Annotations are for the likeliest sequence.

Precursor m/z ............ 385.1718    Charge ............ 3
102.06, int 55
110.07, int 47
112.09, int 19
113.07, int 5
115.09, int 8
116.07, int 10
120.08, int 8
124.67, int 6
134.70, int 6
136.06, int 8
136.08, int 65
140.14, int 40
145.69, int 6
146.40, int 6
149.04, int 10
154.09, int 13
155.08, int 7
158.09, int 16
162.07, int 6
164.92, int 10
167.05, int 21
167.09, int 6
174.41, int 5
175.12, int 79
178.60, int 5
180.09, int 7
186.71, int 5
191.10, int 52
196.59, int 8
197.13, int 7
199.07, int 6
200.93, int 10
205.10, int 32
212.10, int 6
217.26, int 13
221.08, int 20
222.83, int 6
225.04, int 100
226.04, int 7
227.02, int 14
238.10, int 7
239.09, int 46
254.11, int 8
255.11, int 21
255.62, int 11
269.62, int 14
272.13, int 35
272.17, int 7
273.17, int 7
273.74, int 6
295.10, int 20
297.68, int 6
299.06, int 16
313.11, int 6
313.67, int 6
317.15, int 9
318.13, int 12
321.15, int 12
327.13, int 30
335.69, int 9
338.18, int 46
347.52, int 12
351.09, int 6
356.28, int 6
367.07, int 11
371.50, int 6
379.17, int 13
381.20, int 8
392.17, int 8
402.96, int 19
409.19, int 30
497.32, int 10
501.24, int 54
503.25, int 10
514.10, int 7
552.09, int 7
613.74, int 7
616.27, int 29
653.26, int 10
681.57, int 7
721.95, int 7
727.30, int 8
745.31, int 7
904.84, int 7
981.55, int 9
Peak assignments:
m/z 175.12: y1 +R
m/z 338.18: y2 +Y
m/z 501.24: y3 +Y
m/z 616.27: y4 +D
m/z 745.31: y5 +E
m/z 272.13: b2 +DR
m/z 409.19: b3 +H
m/z 205.10: b3++
m/z 269.62: b4++ +E
m/z 653.26: b5 +D
m/z 327.13: b5++
m/z 158.09: y1-NH3
m/z 321.15: y2-NH3
m/z 727.30: y5-H2O
m/z 255.11: b2-NH3
m/z 392.17: b3-NH3
m/z 196.59: b3-NH3++
m/z 318.13: b5-H2O++
m/z 381.20: a3
m/z 379.17: prec-H2O+++
m/z 102.06: imm E
m/z 110.07: imm H
m/z 112.09: imm R-NH3
m/z 136.08: imm Y
Putative peptide: DRHEDYYR
Confidence in the match: 0.99
Elemental formula: C49H68N16O17
Calculated mass: 1152.4948 Da
Precursor mass error: -1.1 ppm
Explained intensity: 47%
Protein: Cleavage and polyadenylation specificity factor subunit 6 (cpsf6, Q6NWC6)
Taxon: Danio rerio
Residues whose order the peaks leave open: D1-R2

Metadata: The sample was sourced from Danio rerio. Sample details: material: liver; extract: IMAC phosphopeptide enrichment; tmt mix: wild type and elovl6 knockout livers. Protease for the digest: trypsin. The mass spectrometer used was Q Exactive Plus, with HCD as the fragmentation method.